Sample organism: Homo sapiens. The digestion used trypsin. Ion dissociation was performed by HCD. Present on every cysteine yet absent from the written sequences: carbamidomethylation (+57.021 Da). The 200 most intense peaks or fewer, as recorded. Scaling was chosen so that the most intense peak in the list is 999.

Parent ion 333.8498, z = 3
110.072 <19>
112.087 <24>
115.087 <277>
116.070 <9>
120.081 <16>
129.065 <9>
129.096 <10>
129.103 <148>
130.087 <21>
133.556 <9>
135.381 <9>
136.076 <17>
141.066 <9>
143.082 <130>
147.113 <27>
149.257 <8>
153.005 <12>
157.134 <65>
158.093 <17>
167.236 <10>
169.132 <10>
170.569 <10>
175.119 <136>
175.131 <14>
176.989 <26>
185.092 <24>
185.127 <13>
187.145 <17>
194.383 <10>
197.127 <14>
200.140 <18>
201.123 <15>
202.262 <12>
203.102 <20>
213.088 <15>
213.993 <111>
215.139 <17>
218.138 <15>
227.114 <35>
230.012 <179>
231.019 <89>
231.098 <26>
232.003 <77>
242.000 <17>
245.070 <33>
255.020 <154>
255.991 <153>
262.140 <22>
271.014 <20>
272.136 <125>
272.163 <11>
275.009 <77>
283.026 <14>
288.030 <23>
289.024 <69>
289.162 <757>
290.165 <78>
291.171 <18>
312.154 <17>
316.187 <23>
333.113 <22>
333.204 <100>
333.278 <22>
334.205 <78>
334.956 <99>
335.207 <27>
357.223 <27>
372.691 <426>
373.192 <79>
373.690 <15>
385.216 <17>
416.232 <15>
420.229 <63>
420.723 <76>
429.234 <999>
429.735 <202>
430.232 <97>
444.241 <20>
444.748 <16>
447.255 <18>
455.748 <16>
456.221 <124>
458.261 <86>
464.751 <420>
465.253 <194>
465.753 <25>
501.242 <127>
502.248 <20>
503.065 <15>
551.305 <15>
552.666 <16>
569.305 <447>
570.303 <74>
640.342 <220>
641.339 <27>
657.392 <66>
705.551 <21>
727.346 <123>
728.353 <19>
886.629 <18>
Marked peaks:
175.119  y1
289.162  y2
501.242  y4
372.691  y6++
429.234  y7++
464.751  y8++
143.082  b2
158.093  y1-NH3
272.136  y2-NH3
727.346  y6-NH3
420.229  y7-H2O++
420.723  y7-NH3++
455.748  y8-H2O++
115.087  a2
157.134  AL-CO internal
185.092  PD-CO internal
185.127  AL internal
201.123  LS internal
213.088  PD internal
357.223  LSR internal
456.221  SRPD internal
112.087  imm. R-NH3
290.165  y2 iso1
291.171  y2 iso2
373.192  y6++ iso1
373.690  y6++ iso2
429.735  y7++ iso1
465.253  y8++ iso1
465.753  y8++ iso2
502.248  y4 iso1
728.353  y6-NH3 iso1
Assignment: AALSRPDNR [0.99]
Modified residues: none; Molecular formula: C40H70N16O14; Bond coverage: 6 of 8; From protein: E3 ubiquitin-protein ligase UBR3 (UBR3, Q6ZT12); Residues: 37-45; Residues whose order the peaks leave open: S4-R5, P6-D7